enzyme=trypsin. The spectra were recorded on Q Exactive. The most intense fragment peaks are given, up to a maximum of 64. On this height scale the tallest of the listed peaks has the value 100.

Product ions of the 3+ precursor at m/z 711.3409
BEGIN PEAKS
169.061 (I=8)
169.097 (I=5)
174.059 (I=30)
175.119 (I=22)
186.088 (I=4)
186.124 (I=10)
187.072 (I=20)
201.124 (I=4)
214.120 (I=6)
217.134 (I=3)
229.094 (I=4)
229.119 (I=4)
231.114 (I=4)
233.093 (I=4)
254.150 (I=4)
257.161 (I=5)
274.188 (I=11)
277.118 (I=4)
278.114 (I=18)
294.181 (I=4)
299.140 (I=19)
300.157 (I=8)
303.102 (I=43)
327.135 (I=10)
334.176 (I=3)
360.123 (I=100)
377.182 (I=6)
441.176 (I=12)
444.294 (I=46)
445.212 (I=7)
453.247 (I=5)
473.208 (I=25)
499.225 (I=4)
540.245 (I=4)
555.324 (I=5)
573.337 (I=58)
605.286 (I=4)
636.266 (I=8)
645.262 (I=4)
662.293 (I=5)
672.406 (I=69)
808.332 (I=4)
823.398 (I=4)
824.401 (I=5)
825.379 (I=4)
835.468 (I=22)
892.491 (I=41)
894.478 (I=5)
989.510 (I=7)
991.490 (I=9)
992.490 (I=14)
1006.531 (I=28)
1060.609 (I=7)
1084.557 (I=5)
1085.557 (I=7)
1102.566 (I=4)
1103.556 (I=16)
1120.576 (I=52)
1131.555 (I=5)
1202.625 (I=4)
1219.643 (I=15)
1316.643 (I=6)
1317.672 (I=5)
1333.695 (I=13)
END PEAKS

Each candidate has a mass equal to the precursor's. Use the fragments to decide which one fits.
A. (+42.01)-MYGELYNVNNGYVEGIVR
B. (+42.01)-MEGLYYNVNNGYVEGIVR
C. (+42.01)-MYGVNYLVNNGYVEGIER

Answer: B, (+42.01)-MEGLYYNVNNGYVEGIVR.

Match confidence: secure, 99%
Labelled peaks: 169.061 -> int. EG-18; 174.059 -> b1; 175.119 -> y1; 186.124 -> int. NV-28; 187.072 -> int. EG; 201.124 -> int. VE-28; 214.120 -> int. NV; 229.094 -> int. NN; 229.119 -> int. VE; 257.161 -> y2-17; 274.188 -> y2; 278.114 -> int. YN; 299.140 -> int. YY-28; 300.157 -> int. EGL; 303.102 -> b2; 327.135 -> int. YY; 334.176 -> int. GLY; 360.123 -> b3; 377.182 -> int. YNV; 441.176 -> int. YYN; 444.294 -> y4; 445.212 -> a4; 473.208 -> b4; 540.245 -> int. YYNV; 555.324 -> y5-18; 573.337 -> y5; 636.266 -> b5; 672.406 -> y6; 835.468 -> y7; 892.491 -> y8; 989.510 -> y9-17; 1006.531 -> y9; 1102.566 -> y10-18; 1103.556 -> y10-17; 1120.576 -> y10; 1202.625 -> y11-17; 1219.643 -> y11; 1333.695 -> y12